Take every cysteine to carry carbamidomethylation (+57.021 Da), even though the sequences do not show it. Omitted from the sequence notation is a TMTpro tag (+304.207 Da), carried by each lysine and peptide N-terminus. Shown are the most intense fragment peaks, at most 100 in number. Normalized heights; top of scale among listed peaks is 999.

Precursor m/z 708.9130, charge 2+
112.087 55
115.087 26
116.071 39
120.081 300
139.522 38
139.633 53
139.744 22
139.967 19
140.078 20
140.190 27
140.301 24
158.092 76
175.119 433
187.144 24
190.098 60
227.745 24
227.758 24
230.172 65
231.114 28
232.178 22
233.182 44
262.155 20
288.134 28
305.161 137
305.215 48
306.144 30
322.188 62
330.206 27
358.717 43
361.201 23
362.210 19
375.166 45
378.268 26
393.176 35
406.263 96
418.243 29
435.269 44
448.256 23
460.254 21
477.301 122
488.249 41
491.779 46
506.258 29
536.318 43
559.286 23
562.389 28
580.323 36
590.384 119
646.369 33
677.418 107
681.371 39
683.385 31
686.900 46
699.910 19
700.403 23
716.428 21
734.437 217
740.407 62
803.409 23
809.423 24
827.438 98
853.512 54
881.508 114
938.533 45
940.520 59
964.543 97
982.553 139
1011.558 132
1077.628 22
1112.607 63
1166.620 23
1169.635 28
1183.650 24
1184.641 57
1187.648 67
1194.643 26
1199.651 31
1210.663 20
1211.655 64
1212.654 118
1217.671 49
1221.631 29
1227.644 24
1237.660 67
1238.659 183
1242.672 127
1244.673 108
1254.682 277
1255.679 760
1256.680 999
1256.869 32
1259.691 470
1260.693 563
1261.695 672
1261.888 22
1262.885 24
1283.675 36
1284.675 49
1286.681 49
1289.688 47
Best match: TALSGFTIFR - almost certain, 99%
PTMs: only the fixed ones | Elemental formula: C60[13C]7H106N14[15N]2O17 | Share of listed intensity explained: 32% | Cleavages seen: 9 of 9 | Precursor neutral mass: 1415.811 Da | Specificity: one end was not made by the enzyme | Order not fixed by the main ion series: none
Fragment annotation: 175.119 y1 +R | 322.188 y2 +F | 435.269 y3 +I | 536.318 y4 +T | 683.385 y5 +F | 740.407 y6 +G | 827.438 y7 +S | 940.520 y8 +L | 1011.558 y9 +A | 406.263 b1 +T | 477.301 b2 +A | 590.384 b3 +L | 677.418 b4 +S | 734.437 b5 +G | 881.508 b6 +F | 982.553 b7 +T | 158.092 y1-NH3 | 305.161 y2-NH3 | 418.243 y3-NH3 | 809.423 y7-H2O | 716.428 b5-H2O | 964.543 b7-H2O | 1077.628 b8-H2O | 378.268 a1 | 562.389 a3 | 853.512 a6 | 699.910 p-H2O++ | 700.403 p-NH3++ | 288.134 internal GFT-H2O | 306.144 internal GFT | 362.210 internal FTI | 393.176 internal SGFT | 112.087 imm R-NH3 | 120.081 imm F | 305.215 tag ion

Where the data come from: The origin of the sample is Homo sapiens. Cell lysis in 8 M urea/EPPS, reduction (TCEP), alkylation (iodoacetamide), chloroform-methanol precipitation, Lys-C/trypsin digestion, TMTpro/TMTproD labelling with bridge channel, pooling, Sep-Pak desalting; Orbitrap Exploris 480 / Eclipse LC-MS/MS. Recorded for this sample: material: cells. Cleaved with trypsin. Fragmentation = HCD.